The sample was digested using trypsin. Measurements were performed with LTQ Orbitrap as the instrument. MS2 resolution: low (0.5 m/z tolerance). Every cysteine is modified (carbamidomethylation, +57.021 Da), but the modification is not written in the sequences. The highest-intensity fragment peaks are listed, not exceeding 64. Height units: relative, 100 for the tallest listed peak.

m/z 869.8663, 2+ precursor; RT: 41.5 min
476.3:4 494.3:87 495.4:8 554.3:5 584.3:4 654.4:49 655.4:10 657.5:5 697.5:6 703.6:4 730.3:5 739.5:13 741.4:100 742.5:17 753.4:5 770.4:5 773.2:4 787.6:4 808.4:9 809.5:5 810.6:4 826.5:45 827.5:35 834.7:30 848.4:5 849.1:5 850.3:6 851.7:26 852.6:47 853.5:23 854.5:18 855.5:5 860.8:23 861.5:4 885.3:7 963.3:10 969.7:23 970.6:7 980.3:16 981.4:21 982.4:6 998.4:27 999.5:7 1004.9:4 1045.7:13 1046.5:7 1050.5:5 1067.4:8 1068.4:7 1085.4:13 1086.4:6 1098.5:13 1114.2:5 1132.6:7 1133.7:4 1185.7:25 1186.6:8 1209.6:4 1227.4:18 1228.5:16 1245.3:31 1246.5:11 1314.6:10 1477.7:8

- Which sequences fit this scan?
  FNYESEDISCPSER(+6) (99%)

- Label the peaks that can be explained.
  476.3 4 unassigned
494.3 87 y4
495.4 8 y4 iso1
554.3 5 b4
584.3 4 unassigned
654.4 49 y5
655.4 10 y5 iso1
657.5 5 unassigned
697.5 6 unassigned
703.6 4 unassigned
730.3 5 unassigned
739.5 13 y12^2
741.4 100 y6
742.5 17 y6 iso1
753.4 5 b6-NH3
770.4 5 b6
773.2 4 unassigned
787.6 4 unassigned
808.4 9 unassigned
809.5 5 unassigned
810.6 4 unassigned
826.5 45 unassigned
827.5 35 unassigned
834.7 30 unassigned
848.4 5 unassigned
849.1 5 unassigned
850.3 6 unassigned
851.7 26 unassigned
852.6 47 unassigned
853.5 23 unassigned
854.5 18 unassigned
855.5 5 unassigned
860.8 23 prec-H2O^2
861.5 4 unassigned
885.3 7 b7
963.3 10 unassigned
969.7 23 y8
970.6 7 y8 iso1
980.3 16 b8-H2O
981.4 21 b8-NH3
982.4 6 b8-NH3 iso1
998.4 27 b8
999.5 7 b8 iso1
1004.9 4 unassigned
1045.7 13 unassigned
1046.5 7 unassigned
1050.5 5 unassigned
1067.4 8 b9-H2O
1068.4 7 unassigned
1085.4 13 b9
1086.4 6 b9 iso1
1098.5 13 y9
1114.2 5 unassigned
1132.6 7 unassigned
1133.7 4 unassigned
1185.7 25 y10
1186.6 8 y10 iso1
1209.6 4 unassigned
1227.4 18 b10-H2O
1228.5 16 unassigned
1245.3 31 b10
1246.5 11 b10 iso1
1314.6 10 y11
1477.7 8 y12

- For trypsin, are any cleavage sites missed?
  Zero.

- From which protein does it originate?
  Anoctamin-6 (Ano6, Q6P9J9), residues 253 to 266.